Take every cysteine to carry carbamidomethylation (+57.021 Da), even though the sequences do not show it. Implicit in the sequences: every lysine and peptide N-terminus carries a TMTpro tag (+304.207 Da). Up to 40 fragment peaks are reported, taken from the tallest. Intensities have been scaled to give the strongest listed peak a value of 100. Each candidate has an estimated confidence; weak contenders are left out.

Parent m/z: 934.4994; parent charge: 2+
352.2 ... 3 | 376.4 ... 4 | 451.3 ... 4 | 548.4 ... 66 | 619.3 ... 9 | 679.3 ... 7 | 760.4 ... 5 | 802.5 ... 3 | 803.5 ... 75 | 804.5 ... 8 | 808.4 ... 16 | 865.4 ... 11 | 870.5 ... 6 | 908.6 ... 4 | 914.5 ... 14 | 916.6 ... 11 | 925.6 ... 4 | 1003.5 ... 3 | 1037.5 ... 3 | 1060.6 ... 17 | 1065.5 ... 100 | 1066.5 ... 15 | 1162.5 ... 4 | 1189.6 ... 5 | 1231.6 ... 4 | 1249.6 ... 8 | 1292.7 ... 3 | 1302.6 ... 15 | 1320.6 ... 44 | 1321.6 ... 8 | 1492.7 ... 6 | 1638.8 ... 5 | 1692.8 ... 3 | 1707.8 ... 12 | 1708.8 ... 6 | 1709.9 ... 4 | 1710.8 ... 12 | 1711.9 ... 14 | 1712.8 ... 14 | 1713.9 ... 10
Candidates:
1. ASSEEGAEPSAPK, 99%
Share of listed intensity explained: 81%
Cleavages seen: 9 of 12
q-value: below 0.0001
Source protein: Putative DNA-binding protein (KY5_2055c, A0A291Q6G0)
Residues: 56-68
Measured neutral mass: 1866.984 Da
Residues whose order the peaks leave open: S2-E4, A7-E8
Fragment matches:
352.2 ... 3 [?] | 376.4 ... 4 [b(1)] | 451.3 ... 4 [y(1)] | 548.4 ... 66 [y(2)] | 619.3 ... 9 [y(3)] | 679.3 ... 7 [b(4)] | 760.4 ... 5 [?] | 802.5 ... 3 [?] | 803.5 ... 75 [y(5)] | 804.5 ... 8 [y(5) 13C] | 808.4 ... 16 [b(5)] | 865.4 ... 11 [b(6)] | 870.5 ... 6 [?] | 908.6 ... 4 [a(7)] | 914.5 ... 14 [y(6)-H2O] | 916.6 ... 11 [?] | 925.6 ... 4 [parent-H2O^2] | 1003.5 ... 3 [y(7)] | 1037.5 ... 3 [a(8)] | 1060.6 ... 17 [y(8)] | 1065.5 ... 100 [b(8)] | 1066.5 ... 15 [b(8) 13C] | 1162.5 ... 4 [b(9)] | 1189.6 ... 5 [y(9)] | 1231.6 ... 4 [b(10)-H2O] | 1249.6 ... 8 [b(10)] | 1292.7 ... 3 [a(11)] | 1302.6 ... 15 [b(11)-H2O] | 1320.6 ... 44 [b(11)] | 1321.6 ... 8 [b(11) 13C] | 1492.7 ... 6 [y(12)] | 1638.8 ... 5 [?] | 1692.8 ... 3 [?] | 1707.8 ... 12 [?] | 1708.8 ... 6 [?] | 1709.9 ... 4 [?] | 1710.8 ... 12 [?] | 1711.9 ... 14 [?] | 1712.8 ... 14 [?] | 1713.9 ... 10 [?]

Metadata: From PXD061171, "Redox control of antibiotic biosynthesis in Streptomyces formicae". This one is from Streptomyces formicae. Conditions of this sample: material: whole-cell biomass; medium: SFM agar; time: 5 days growth. Digestion enzyme: trypsin. Spectra were acquired by CID fragmentation; the instrument was Orbitrap Eclipse. Fragment m/z values are accurate only to about 0.5.